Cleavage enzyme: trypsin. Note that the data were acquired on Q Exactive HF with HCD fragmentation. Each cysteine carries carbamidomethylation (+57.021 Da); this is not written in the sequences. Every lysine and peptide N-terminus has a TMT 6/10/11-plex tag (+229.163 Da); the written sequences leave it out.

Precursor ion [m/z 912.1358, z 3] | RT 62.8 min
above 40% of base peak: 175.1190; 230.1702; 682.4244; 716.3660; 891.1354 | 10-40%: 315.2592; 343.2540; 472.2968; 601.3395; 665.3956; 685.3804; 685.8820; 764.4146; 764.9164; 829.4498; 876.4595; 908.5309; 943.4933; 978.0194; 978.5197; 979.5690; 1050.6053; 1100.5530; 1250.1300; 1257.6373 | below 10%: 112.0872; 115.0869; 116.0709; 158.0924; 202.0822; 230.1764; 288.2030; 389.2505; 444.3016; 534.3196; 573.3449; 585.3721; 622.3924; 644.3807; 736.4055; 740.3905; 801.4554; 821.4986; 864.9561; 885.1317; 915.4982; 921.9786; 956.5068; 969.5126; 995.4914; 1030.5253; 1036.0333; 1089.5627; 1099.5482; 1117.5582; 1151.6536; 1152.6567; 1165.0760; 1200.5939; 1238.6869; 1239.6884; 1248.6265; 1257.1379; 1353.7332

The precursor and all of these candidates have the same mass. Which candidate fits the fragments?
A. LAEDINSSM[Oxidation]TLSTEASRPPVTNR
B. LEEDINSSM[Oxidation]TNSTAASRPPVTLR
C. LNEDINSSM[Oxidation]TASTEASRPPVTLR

B, namely LEEDINSSM[Oxidation]TNSTAASRPPVTLR.

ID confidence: very strong
Peak annotations: 716.3660 b4, 682.4244 y6, 175.1190 y1, 230.1702 whole tag, 829.4498 b5, 472.2968 b2, 943.4933 b6, 343.2540 b1, 315.2592 a1, 685.8820 y13 2+ isotope, 601.3395 b3, 685.3804 y13 2+, 1050.6053 y10-NH3, 979.5690 y9-NH3, 908.5309 y8-NH3, 665.3956 y6-NH3, 1030.5253 b7, 158.0924 y1-NH3, 534.3196 y10 2+, 1152.6567 y11-NH3 isotope, 1117.5582 b8, 1151.6536 y11-NH3, 1239.6884 y12-NH3 isotope, 444.3016 a2, 585.3721 y5, 202.0822 int NS, 573.3449 a3, 1099.5482 b8-H2O, 288.2030 y2, 112.0872 Imm-R-NH3, 389.2505 y3, 1089.5627 a8, 801.4554 a5, 1238.6869 y12-NH3, 915.4982 a6, 1200.5939 b9-CH4SO, 821.4986 y7-NH3